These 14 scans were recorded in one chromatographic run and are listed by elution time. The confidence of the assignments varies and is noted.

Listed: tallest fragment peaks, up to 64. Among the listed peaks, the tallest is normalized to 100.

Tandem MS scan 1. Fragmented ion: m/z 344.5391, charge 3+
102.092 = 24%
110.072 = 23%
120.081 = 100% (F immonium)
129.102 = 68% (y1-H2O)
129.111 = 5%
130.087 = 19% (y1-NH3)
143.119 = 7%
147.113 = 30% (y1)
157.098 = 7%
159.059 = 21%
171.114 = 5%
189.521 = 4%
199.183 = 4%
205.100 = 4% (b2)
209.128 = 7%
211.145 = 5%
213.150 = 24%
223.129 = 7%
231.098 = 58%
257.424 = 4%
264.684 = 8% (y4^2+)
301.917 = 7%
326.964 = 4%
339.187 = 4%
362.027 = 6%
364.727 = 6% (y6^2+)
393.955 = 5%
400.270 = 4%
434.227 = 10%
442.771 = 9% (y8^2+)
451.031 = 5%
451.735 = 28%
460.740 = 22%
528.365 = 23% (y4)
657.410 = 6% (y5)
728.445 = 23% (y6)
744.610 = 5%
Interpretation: FGVAEPRKK
Confidence: 0.99
Molecular formula: C47H78N14O12
Theoretical neutral mass: 1030.5924 Da
Measured neutral mass: 1030.595 Da

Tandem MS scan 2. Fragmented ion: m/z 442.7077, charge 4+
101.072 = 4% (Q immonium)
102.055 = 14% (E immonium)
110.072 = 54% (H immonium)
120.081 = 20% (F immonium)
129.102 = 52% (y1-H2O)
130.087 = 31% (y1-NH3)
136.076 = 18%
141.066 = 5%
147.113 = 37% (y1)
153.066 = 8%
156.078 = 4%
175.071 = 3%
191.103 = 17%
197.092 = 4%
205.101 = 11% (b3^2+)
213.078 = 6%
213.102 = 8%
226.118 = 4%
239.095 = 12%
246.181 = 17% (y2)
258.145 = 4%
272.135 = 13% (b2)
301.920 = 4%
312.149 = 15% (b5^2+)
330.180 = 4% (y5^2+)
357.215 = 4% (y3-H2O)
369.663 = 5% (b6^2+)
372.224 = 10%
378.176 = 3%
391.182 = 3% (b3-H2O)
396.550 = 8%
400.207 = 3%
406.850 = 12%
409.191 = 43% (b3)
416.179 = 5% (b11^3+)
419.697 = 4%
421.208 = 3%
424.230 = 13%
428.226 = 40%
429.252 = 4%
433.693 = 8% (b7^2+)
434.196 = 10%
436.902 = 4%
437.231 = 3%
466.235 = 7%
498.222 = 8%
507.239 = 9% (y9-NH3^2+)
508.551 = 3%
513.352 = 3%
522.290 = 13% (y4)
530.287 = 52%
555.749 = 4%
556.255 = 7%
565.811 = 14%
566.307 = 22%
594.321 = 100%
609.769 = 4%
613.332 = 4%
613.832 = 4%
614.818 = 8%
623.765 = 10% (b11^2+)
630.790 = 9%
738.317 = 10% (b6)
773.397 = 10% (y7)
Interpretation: RDHVDDQEGGHFEVK
Confidence: 0.99
Molecular formula: C74H110N24O27
Theoretical neutral mass: 1766.7972 Da
Measured neutral mass: 1766.802 Da

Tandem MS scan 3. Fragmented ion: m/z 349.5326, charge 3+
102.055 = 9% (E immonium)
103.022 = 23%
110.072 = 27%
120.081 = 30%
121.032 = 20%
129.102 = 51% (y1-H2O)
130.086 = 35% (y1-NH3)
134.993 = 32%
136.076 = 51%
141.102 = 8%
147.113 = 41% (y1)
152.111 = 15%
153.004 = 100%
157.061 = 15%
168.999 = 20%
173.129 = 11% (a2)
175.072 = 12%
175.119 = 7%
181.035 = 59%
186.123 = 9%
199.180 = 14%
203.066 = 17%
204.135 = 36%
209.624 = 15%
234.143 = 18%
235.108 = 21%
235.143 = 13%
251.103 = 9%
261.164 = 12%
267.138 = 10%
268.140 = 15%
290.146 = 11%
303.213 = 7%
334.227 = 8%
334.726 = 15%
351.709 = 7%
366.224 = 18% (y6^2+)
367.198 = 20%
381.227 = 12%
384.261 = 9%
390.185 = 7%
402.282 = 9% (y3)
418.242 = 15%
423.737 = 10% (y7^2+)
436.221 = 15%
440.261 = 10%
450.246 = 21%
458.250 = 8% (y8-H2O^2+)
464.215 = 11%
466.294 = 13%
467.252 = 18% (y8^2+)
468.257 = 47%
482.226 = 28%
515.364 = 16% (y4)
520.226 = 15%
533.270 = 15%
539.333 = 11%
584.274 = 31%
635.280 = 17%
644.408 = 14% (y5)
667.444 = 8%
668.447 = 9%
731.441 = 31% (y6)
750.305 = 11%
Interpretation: LSDSEIRVK
Confidence: 0.99
Molecular formula: C44H79N13O16
Theoretical neutral mass: 1045.5768 Da
Measured neutral mass: 1045.576 Da

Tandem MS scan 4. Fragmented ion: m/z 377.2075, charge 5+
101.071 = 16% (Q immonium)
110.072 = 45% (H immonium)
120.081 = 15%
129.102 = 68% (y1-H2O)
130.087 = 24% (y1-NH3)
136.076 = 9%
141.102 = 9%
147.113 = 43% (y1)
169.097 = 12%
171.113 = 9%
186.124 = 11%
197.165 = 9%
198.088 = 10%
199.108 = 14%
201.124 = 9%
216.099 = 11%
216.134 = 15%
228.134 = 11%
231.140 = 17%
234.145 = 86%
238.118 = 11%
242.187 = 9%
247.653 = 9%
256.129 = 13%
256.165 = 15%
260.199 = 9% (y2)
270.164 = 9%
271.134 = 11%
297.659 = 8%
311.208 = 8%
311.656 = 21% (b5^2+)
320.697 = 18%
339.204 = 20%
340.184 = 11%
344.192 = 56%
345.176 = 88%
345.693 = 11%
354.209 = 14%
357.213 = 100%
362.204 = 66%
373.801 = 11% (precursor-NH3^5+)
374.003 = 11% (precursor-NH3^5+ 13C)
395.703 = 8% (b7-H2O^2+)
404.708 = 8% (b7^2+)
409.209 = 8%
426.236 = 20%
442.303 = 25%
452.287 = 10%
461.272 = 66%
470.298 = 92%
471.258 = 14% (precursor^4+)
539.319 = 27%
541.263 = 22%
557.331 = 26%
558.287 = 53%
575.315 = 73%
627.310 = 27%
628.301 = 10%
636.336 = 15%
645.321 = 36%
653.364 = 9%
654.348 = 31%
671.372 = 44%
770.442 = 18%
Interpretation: HREAQVSAQHLEVHLK
Confidence: 0.75
Alternatives: another sequence or form - 0.25
Measured neutral mass: 1881.001 Da
Likely also present: KLDLSNVQSK (3+), giving y2 234.145, b2 242.187, b3 357.213, y3 362.204, y4 461.272, b4 470.298, b5 557.331, y5 575.315, b6 671.372, b7 770.442

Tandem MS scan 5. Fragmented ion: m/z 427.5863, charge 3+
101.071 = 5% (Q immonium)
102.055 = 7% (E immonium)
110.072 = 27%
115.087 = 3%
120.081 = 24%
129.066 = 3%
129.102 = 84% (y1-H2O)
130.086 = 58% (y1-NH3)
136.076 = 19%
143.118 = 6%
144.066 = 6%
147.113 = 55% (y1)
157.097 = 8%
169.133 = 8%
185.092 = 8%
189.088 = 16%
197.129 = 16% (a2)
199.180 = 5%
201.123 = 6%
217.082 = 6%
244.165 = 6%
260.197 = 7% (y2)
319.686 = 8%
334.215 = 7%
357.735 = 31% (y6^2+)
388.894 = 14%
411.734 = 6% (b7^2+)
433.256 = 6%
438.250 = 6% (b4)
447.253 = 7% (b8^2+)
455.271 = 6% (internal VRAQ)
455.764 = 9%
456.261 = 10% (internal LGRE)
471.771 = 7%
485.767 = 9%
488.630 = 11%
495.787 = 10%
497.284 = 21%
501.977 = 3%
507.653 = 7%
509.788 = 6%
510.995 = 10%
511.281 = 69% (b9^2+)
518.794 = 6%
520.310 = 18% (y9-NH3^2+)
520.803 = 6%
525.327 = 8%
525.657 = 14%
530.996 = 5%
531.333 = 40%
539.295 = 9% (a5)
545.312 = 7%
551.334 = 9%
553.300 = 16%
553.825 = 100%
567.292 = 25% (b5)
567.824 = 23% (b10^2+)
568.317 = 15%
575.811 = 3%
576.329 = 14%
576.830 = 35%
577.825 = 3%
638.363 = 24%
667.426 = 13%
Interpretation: [-17.0265]-QLGREVRAQLK
Confidence: 0.99
Molecular formula: C55H97N19O16
Theoretical neutral mass: 1279.7361 Da
Measured neutral mass: 1279.737 Da

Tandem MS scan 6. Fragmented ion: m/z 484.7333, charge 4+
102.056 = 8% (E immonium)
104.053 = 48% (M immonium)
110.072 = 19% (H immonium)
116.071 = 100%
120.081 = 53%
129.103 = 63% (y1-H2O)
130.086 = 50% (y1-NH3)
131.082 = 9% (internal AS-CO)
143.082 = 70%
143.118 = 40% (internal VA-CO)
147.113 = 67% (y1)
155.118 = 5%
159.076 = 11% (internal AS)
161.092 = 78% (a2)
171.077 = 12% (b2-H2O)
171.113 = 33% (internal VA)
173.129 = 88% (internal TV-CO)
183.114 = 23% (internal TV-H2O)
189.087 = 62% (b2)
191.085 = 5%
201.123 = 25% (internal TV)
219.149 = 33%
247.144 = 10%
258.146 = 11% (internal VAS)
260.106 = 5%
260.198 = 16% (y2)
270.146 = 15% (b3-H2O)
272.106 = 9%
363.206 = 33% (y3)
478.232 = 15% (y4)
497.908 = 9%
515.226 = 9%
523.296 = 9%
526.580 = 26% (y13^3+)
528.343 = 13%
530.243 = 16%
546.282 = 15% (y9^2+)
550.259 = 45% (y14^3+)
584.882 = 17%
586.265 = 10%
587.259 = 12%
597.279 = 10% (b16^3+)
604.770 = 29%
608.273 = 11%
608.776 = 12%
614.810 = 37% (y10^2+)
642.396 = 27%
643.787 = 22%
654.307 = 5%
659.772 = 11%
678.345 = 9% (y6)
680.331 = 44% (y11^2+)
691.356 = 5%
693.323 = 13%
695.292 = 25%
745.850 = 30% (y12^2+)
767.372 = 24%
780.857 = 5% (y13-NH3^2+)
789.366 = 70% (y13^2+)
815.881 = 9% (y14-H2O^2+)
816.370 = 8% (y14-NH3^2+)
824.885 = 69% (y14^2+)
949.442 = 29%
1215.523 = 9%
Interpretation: STVASMMHRQETVDCLK
Confidence: 0.99
Molecular formula: C78H134N24O27S3
Theoretical neutral mass: 1934.9012 Da
Measured neutral mass: 1934.904 Da

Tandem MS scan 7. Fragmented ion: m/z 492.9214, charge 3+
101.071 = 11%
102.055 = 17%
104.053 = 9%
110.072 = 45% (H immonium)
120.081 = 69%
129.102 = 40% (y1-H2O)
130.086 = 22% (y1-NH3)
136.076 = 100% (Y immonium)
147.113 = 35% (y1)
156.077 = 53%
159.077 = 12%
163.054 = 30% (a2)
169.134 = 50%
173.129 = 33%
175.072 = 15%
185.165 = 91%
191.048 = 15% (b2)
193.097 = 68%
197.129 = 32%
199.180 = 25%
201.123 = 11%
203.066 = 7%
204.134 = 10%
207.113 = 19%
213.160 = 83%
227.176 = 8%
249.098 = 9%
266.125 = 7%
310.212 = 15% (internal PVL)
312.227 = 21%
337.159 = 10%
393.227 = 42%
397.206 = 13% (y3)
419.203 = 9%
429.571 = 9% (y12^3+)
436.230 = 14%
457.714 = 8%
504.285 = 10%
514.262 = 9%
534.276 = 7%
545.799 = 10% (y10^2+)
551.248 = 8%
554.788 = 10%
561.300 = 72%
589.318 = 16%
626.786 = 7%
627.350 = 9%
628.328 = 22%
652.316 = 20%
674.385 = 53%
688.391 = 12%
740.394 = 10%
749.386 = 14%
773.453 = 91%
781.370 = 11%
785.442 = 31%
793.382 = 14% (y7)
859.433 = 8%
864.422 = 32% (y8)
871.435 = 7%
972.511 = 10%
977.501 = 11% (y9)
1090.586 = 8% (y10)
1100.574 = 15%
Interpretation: SCPVLIASTAHYSK
Confidence: 0.99
Molecular formula: C65H105N17O20S
Theoretical neutral mass: 1475.7442 Da
Measured neutral mass: 1475.742 Da
Likely also present: LVVLGSGGVGK (2+), giving y2 204.134, b2 213.160, b3 312.227, y7 561.300, y8 674.385, y9 773.453

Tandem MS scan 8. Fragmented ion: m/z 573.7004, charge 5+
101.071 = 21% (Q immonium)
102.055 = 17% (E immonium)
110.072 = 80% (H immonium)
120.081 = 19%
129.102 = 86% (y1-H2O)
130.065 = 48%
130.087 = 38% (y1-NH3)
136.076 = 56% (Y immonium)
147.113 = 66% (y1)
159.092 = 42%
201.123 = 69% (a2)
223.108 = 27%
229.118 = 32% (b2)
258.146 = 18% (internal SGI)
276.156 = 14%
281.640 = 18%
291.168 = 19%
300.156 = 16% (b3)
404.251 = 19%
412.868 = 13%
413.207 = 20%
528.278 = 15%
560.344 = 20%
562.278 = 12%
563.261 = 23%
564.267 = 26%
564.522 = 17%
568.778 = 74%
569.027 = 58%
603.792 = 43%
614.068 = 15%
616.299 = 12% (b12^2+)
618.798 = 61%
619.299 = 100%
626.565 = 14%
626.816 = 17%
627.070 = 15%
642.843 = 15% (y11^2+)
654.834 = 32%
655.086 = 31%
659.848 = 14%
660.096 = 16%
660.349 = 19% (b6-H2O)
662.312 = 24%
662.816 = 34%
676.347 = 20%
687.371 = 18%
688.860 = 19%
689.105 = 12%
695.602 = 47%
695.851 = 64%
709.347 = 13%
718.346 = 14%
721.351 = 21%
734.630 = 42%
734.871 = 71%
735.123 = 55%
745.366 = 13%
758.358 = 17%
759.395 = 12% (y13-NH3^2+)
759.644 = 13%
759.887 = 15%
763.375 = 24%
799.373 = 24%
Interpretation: DLALHQTGHNSGVIHSGIYYKPESLK
Confidence: 0.60
Alternatives: another sequence or form - 0.40
Measured neutral mass: 2863.466 Da

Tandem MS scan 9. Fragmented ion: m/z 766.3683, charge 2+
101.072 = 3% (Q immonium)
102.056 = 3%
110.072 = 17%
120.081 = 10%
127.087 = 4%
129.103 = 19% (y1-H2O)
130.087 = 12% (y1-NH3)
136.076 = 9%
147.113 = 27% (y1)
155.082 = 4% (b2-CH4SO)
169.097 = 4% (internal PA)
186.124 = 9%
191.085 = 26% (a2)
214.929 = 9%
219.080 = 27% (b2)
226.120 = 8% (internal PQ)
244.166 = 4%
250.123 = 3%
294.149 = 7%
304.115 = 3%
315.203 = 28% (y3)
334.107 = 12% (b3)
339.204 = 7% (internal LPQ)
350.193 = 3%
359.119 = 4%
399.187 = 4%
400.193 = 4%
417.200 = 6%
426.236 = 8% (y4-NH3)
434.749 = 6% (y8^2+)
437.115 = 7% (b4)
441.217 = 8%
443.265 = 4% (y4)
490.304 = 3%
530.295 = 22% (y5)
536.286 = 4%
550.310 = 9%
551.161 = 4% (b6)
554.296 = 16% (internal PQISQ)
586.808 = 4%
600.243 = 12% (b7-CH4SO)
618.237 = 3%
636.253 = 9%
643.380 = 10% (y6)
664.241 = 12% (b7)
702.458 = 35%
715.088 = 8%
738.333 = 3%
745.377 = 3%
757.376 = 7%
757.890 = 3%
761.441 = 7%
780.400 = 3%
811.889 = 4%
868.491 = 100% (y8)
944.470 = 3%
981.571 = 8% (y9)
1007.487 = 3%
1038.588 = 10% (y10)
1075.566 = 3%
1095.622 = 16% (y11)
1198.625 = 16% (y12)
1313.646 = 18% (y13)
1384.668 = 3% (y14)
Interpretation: M[+15.9949]ADCGGLPQISQPAK
Confidence: 0.99
Molecular formula: C63H106N18O22S2
Theoretical neutral mass: 1530.7170 Da
Measured neutral mass: 1530.722 Da

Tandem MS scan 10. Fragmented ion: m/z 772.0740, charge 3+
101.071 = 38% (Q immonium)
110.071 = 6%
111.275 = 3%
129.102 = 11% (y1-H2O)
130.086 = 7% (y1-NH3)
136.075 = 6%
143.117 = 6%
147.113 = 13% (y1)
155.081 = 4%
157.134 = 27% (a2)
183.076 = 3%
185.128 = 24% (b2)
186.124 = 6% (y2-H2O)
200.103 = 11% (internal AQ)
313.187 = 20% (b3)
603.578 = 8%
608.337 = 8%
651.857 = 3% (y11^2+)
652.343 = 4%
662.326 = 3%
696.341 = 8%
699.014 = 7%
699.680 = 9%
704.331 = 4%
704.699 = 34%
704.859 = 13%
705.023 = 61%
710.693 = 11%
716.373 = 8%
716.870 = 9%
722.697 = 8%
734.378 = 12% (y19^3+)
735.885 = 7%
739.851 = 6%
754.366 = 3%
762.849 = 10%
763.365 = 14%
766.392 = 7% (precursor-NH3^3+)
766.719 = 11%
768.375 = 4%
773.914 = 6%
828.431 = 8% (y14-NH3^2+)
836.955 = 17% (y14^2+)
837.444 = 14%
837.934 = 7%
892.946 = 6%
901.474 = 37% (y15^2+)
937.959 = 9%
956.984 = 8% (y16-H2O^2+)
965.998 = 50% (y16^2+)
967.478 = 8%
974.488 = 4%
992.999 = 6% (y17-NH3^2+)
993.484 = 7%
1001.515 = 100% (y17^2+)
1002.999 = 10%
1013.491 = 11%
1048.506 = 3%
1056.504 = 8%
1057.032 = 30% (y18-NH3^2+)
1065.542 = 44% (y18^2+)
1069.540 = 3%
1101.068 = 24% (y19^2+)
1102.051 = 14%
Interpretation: LAQAEEQLEQESRERILSGK
Confidence: 0.90
Molecular formula: C96H164N30O36
Theoretical neutral mass: 2313.1925 Da
Measured neutral mass: 2313.200 Da

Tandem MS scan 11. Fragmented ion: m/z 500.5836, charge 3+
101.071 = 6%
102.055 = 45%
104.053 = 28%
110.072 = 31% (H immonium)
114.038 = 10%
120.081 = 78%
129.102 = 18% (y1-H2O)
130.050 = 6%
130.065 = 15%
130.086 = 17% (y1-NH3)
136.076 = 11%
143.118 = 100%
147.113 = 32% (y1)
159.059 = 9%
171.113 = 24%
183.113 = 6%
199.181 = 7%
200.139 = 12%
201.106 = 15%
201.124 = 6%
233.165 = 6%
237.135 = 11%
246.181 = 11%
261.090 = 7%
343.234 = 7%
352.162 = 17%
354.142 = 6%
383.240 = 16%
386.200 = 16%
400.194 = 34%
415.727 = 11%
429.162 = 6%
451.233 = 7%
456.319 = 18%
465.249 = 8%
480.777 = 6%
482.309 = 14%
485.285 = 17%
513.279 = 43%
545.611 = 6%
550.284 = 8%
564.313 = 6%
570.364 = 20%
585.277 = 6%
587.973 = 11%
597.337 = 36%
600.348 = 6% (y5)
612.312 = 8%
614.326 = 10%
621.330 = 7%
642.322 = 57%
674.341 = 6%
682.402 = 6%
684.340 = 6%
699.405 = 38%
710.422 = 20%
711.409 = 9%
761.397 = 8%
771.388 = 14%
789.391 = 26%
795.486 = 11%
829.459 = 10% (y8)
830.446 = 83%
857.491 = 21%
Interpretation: CTTDHISAAGPWLK
Confidence: 0.60
Alternatives: another sequence or form - 0.40
Measured neutral mass: 1498.729 Da

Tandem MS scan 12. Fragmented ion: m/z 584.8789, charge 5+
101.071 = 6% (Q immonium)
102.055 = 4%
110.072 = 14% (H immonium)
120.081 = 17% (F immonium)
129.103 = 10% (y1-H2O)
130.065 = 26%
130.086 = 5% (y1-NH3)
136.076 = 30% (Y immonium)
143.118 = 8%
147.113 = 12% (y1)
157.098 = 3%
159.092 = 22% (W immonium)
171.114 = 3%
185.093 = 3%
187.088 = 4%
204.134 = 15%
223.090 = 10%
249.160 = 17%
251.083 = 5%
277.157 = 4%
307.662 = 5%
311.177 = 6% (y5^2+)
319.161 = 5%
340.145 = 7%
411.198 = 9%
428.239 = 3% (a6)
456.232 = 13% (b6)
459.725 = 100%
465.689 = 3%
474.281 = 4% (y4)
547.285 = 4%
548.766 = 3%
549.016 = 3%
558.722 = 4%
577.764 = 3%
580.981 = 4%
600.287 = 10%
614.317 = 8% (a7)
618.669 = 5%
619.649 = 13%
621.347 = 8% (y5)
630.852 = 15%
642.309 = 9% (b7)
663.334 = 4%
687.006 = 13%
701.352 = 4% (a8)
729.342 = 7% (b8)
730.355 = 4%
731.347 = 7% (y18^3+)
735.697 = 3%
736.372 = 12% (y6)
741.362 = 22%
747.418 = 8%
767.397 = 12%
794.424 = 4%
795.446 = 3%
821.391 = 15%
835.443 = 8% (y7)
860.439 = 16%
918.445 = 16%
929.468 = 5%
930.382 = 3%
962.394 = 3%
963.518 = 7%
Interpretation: RGGAGGWSPSDSDHYQWLQVDFGNRK
Confidence: 0.90
Molecular formula: C128H182N40O40
Theoretical neutral mass: 2919.3437 Da
Measured neutral mass: 2919.358 Da

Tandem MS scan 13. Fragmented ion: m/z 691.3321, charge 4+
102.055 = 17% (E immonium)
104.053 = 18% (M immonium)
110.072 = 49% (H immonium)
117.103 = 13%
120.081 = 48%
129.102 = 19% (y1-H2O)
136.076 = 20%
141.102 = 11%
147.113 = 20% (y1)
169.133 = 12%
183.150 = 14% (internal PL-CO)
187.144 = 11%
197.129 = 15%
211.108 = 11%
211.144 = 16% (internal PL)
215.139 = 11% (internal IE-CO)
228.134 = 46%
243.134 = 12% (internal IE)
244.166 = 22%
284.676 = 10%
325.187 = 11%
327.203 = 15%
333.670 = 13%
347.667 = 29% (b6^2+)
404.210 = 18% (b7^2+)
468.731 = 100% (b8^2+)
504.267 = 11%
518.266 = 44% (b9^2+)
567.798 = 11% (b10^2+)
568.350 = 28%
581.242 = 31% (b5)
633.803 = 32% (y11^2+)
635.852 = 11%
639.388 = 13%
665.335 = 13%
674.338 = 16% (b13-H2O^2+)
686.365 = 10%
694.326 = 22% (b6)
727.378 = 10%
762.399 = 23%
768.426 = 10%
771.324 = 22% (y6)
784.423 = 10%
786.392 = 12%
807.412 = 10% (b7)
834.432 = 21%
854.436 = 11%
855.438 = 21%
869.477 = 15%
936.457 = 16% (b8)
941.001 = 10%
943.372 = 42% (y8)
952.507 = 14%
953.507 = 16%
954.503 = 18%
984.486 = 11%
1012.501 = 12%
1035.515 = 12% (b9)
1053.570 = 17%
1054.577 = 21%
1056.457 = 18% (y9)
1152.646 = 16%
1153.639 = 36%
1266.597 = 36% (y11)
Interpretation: DGRDHIIEVVGSSMPLIGDHQDEDK
Confidence: 0.90
Molecular formula: C115H184N34O43S
Theoretical neutral mass: 2761.2977 Da
Measured neutral mass: 2761.299 Da

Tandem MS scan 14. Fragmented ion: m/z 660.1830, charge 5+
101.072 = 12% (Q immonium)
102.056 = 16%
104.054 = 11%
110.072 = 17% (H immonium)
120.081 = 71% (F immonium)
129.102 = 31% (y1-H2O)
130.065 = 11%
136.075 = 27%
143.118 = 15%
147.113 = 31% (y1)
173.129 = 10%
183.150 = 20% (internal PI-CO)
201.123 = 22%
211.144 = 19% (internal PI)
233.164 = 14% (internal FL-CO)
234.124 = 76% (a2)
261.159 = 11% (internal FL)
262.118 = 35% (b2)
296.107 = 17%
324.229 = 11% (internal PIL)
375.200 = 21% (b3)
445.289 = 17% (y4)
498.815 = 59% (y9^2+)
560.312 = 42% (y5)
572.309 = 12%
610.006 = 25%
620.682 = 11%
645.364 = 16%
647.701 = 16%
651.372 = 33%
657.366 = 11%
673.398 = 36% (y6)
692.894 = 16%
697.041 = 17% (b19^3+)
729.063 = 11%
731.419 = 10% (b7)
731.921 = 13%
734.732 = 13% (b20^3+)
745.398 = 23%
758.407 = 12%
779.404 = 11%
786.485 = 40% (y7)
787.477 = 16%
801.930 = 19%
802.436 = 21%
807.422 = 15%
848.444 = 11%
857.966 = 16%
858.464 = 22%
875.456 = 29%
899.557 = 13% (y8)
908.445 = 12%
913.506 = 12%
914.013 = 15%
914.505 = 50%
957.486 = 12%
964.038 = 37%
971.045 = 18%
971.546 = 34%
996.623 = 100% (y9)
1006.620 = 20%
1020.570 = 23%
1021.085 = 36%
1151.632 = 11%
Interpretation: NFLTAAIRPHGIFGPRDPQLVPILIDAARK
Confidence: 0.90
Molecular formula: C152H246N44O38
Theoretical neutral mass: 3295.8670 Da
Measured neutral mass: 3295.879 Da

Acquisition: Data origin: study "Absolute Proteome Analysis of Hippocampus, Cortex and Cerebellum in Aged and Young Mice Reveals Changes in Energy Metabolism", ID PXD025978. Sample: Mus musculus. Label-free total protein approach proteomics comparing young (1 month) and aged (22 month) mouse brains. Hippocampus, frontal cortex and cerebellum from five animals per age group were analysed to assess age-related changes in energy metabolism and neurotransmission proteins. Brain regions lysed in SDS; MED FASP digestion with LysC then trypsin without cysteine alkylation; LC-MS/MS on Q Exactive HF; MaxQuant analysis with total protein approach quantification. Proteolysis: trypsin. The spectra come from Q Exactive HF, and fragmentation was by HCD.